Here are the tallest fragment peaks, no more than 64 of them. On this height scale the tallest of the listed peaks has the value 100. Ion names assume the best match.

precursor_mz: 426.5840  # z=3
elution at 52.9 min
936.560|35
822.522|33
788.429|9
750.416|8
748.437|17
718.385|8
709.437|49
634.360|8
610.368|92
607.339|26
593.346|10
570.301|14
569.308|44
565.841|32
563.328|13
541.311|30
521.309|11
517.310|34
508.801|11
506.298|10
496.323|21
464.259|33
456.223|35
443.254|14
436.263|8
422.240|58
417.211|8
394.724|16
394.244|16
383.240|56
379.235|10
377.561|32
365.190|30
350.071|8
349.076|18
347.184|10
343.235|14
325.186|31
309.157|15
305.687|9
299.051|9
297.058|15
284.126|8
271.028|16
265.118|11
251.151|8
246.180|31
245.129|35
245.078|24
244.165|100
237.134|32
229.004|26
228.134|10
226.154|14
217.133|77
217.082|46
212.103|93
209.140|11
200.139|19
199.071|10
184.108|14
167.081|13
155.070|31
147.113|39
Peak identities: 147.113 = y1 +K | 246.180 = y2 +V | 383.240 = y3 +H | 496.323 = y4 +I | 610.368 = y5 +N | 305.687 = y5++ | 709.437 = y6 +V | 822.522 = y7 +I | 936.560 = y8 +N | 517.310 = y9++ +P | 565.841 = y10++ +P | 377.561 = y10+++ | 245.129 = b2 +FP | 456.223 = b4 +PN | 569.308 = b5 +I | 593.346 = y5-NH3 | 508.801 = y9-NH3++ | 217.133 = a2 | 541.311 = a5 | 309.157 = int. PPN | 325.186 = int. PNI | 365.190 = int. NIH | 422.240 = int. PPNI | 464.259 = int. VNIH | 521.309 = int. PPNIV
Assignment: FPPNIVNIHVK
Confidence: firm
Mods: none
Elemental formula: C61H96N16O14
Calculated mass: 1276.7292 Da
Precursor error: +0.8 ppm
Protein match: Latent-transforming growth factor beta-binding protein 1 (Ltbp1, Q8CG19)
Protein positions: 470-480
Species: Mus musculus

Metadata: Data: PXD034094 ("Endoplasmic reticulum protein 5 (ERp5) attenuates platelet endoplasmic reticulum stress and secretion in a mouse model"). Organism of origin: Mus musculus. The study asks how loss of the intracellular protein disulphide isomerase ERp5 (Pdia6) affects platelet ER stress and secretion, using mice with a platelet-specific ERp5 knockout (Pf4Cre+/ERp5fl/fl) and wild-type controls. Platelet lysates and thrombin-activated releasates were profiled by label-free proteomics. Experimental condition: genotype: wild type; material: platelet releasate; treatment: thrombin 0.5 U/ml; time: 5 min; sex: male. The proteins were cleaved with trypsin. Recorded with HCD fragmentation (instrument: Q Exactive HF).